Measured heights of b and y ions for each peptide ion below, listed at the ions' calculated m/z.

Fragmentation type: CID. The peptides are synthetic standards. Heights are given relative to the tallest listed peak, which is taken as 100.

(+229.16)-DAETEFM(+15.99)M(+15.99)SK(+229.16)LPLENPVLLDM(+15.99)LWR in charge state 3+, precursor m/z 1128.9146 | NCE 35
BEGIN PEAKS
	621.32 / 40 <y4>
	775.37 / 20 <b5>
	830.90 / 40 <b10++>
	887.44 / 100 <b11++>
	962.51 / 20 <y7>
	1057.03 / 40 <b14++>
	1158.63 / 40 <y9>
	1268.66 / 20 <b18++>
	1272.68 / 40 <y10>
	1305.69 / 20 <y19++>
	1325.20 / 20 <b19++>
	1382.71 / 100 <b20++>
	1520.77 / 20 <y23++>
	1611.86 / 100 <y13>
END PEAKS

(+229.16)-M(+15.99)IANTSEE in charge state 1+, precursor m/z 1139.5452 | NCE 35
BEGIN PEAKS
	377.21 / 12 <b1>
	490.29 / 22 <b2>
	561.33 / 34 <b3>
	579.23 / 3 <y5>
	675.37 / 30 <b4>
	763.35 / 5 <y7>
	776.42 / 41 <b5>
	863.45 / 37 <b6>
	992.49 / 100 <b7>
END PEAKS

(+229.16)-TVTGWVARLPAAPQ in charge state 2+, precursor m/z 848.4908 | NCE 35
BEGIN PEAKS
	244.13 / 7 <y2>
	315.17 / 2 <y3>
	331.22 / 11 <b1>
	386.20 / 1 <y4>
	412.24 / 3 <y8++>
	430.29 / 14 <b2>
	483.26 / 7 <y5>
	531.33 / 13 <b3>
	550.82 / 16 <b8++>
	588.36 / 12 <b4>
	596.34 / 4 <y6>
	607.37 / 9 <b9++>
	655.89 / 8 <b10++>
	683.39 / 2 <y13++>
	691.41 / 39 <b11++>
	726.93 / 100 <b12++>
	752.44 / 11 <y7>
	774.43 / 21 <b5>
	775.46 / 28 <b13++>
	823.48 / 22 <y8>
	873.50 / 17 <b6>
	922.55 / 21 <y9>
	944.54 / 9 <b7>
	1100.64 / 14 <b8>
	1108.63 / 12 <y10>
	1165.65 / 28 <y11>
	1213.73 / 20 <b9>
	1266.70 / 32 <y12>
	1365.76 / 18 <y13>
	1381.82 / 7 <b11>
	1452.85 / 40 <b12>
END PEAKS

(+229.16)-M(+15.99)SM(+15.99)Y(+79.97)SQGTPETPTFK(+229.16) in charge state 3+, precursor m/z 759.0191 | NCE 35
BEGIN PEAKS
	361.23 / 5 <y4++>
	376.28 / 100 <y1>
	377.21 / 6 <b1>
	411.75 / 6 <y5++>
	464.24 / 1 <b2>
	476.27 / 2 <y6++>
	523.34 / 6 <y2>
	524.80 / 59 <y7++>
	575.32 / 4 <y8++>
	603.83 / 26 <y9++>
	611.27 / 7 <b3>
	624.39 / 4 <y3>
	667.86 / 4 <y10++>
	711.38 / 8 <y11++>
	721.44 / 47 <y4>
	822.49 / 9 <y5>
	832.89 / 1 <y12++>
	854.30 / 5 <b4>
	906.41 / 84 <y13++>
	941.33 / 7 <b5>
	949.93 / 1 <y14++>
	951.53 / 4 <y6>
	1048.59 / 16 <y7>
	1069.39 / 9 <b6>
	1126.41 / 2 <b7>
	1206.66 / 2 <y9>
	1227.46 / 28 <b8>
	1324.52 / 2 <b9>
	1554.61 / 1 <b11>
END PEAKS